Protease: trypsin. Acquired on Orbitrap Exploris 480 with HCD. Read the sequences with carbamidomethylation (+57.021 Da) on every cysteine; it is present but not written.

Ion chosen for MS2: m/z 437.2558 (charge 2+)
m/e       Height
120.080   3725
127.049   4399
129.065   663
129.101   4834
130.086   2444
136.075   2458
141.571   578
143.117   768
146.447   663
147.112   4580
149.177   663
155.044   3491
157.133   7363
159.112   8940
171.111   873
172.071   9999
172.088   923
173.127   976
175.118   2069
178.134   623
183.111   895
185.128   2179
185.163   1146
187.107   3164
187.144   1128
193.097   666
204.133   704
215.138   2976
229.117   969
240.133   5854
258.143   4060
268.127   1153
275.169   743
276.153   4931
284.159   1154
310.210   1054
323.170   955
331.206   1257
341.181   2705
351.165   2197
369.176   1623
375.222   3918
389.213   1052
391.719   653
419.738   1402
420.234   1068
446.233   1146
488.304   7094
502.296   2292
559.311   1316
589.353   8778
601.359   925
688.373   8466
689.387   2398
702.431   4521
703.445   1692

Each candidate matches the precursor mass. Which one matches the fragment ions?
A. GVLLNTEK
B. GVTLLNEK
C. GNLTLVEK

Option C, GNLTLVEK. The b and y ions that match come to 2 for A, 3 for B and 7 for C.

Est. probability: 99%
Fragment annotation: y(1)-H2O at 129.10, y(1)-NH3 at 130.09, y(1) at 147.11, b(2)-NH3 at 155.04, b(2) at 172.07, y(2)-H2O at 258.14, b(3)-NH3 at 268.13, y(2) at 276.15, b(4)-NH3 at 369.18, y(3) at 375.22, y(4) at 488.30, y(5) at 589.35, y(6) at 702.43